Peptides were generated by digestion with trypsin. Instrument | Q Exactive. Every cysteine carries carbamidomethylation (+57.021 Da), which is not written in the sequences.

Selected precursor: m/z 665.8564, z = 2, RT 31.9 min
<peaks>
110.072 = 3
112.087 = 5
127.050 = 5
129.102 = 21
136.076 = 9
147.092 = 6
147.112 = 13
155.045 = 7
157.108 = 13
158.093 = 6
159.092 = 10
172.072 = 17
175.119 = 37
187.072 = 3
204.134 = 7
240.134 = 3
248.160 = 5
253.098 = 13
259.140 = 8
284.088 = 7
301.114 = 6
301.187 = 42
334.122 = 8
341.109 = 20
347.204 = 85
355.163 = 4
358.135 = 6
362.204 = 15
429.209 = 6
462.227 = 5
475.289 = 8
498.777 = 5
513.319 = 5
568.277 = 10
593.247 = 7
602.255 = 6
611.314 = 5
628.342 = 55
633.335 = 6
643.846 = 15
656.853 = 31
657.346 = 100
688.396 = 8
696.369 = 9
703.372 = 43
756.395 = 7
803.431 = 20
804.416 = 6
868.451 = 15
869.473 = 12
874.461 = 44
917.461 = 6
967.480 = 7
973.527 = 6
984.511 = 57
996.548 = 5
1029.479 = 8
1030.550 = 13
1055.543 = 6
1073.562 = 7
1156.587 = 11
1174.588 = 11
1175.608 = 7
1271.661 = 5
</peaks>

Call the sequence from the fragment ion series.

The precursor appears at m/z 665.8564 with charge 2+; its neutral mass is 1329.698 Da.

y series, read from the C-terminus, starting from water plus a proton (19.018):
y1 175.119: +156.101 = R
y3 347.204: +172.085 = tentatively A + T, order unknown
y4 462.227: +115.023 = D
y6 703.372: +241.145 = tentatively L/I + Q, order unknown
y8 917.461: +214.089 = tentatively D + V, order unknown
y? 1073.562: +156.101 = tentatively R, or G + V, order unknown
Final y -> MH+: 257.14 = tentatively E + K, or R + T, order unknown

The b-ion series, read from the N-terminus, with a start of 1.007 (one proton):
b? 513.319: +512.312 = residues not identified by this step
b? 628.342: +115.023 = D
b? 756.395: +128.053 = Q
b? 869.473: +113.078 = L/I
b? 984.511: +115.038 = D
b? 1055.543: +71.032 = A
b? 1156.587: +101.044 = T
How far from the last b ion to MH+ minus water? 156.11 = R

Joining the ladders at b 513.319 and y 917.461: 99.07 = V

Combined: <gap 257.14><gap 156.101>VDQLDATR. These steps give only the mass of each gap. Any L could be I.

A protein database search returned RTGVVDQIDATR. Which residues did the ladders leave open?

257.14 Da is RT, whose residues add up to 257.149.
156.101 Da is GV, whose residues add up to 156.090.
Total: 1329.700 Da calculated, 1329.698 Da from the precursor.

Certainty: high, 99%
Fragment ions:
112.087	Imm-R-NH3
157.108	y1-H2O
158.093	y1-NH3
175.119	y1
187.072	int(DA)
259.140	y2-NH3
347.204	y3
462.227	y4
513.319	b5
611.314	b6-NH3
628.342	b6
656.853	parent-H2O++
657.346	parent-NH3++
703.372	y6
756.395	b7
869.473	b8
917.461	y8
967.480	b9-NH3
984.511	b9
1055.543	b10
1073.562	y10
1156.587	b11
1174.588	y11